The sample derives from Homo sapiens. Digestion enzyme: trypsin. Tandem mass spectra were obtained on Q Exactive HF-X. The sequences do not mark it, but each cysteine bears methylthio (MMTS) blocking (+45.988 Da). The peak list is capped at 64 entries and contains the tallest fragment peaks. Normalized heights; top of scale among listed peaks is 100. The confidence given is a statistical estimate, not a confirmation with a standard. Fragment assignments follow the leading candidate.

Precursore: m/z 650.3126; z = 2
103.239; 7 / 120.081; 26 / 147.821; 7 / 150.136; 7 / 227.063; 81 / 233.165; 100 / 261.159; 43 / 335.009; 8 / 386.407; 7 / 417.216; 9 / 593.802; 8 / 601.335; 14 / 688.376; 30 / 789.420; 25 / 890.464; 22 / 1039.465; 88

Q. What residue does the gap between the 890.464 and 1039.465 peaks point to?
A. A residue mass of 148.997, that of cysteine (C) with methylthio (MMTS) blocking, matches the observed gap of 149.001.

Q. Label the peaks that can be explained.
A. 120.081 (immonium F) | 233.165 (a2+) | 261.159 (b2+) | 417.216 (y3+) | 601.335 (y5+) | 688.376 (y6+) | 789.420 (y7+) | 890.464 (y8+) | 1039.465 (y9+)

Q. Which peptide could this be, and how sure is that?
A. FICTTSAIQNR
Confidence in the match: 99%

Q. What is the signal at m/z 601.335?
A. Ion: y5+. m/z: 601.335. Corresponds to the last 5 residues (AIQNR), charge 1+.

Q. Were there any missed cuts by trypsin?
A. None.

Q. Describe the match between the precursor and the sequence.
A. Calculated m/z: 650.3128; error: -0.4 ppm.

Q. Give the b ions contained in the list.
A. b2.